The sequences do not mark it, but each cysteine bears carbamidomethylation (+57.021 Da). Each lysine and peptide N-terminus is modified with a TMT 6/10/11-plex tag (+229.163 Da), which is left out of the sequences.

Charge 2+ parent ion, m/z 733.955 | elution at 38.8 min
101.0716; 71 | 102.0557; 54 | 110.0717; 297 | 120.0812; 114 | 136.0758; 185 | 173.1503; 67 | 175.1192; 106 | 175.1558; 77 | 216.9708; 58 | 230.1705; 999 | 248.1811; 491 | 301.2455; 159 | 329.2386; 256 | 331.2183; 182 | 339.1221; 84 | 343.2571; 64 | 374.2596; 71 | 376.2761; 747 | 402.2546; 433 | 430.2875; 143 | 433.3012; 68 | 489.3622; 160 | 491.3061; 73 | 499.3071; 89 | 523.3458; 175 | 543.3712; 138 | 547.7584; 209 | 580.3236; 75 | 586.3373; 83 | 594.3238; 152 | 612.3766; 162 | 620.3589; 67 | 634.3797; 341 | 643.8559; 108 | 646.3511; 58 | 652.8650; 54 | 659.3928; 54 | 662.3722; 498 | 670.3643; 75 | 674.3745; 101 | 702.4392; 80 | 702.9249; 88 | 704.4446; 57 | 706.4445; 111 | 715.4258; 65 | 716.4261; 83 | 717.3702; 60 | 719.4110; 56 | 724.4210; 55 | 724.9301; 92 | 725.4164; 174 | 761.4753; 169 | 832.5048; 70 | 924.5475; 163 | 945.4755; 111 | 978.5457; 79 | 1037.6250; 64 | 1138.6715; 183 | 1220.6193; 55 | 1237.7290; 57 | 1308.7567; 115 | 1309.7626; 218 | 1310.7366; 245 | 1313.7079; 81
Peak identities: 101.0716 [imm Q] | 136.0758 [imm Y] | 230.1705 [tag ion] | 301.2455 [a1] | 329.2386 [b1] | 376.2761 [y1] | 430.2875 [b2] | 489.3622 [y2] | 543.3712 [b3] | 704.4446 [y4] | 706.4445 [b4] | 761.4753 [y5] | 924.5475 [y6] | 978.5457 [b7] | 1037.6250 [y7] | 1138.6715 [y8]
Top hit: VTLYGSQIK 0.99
Share of listed intensity explained: 37%
Cleavages seen: 7 of 8
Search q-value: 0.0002
Residues the ladder does not order: S6-Q7

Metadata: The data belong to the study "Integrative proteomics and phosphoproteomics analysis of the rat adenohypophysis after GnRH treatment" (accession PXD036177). Species of origin: Rattus norvegicus. Recorded for this sample: material: adenohypophysis; multiplexed conditions: negative control and GnRH (gonadorelin) treated. Peptides were produced with trypsin as the protease. For these measurements the instrument was Q Exactive HF and fragmentation was done by HCD.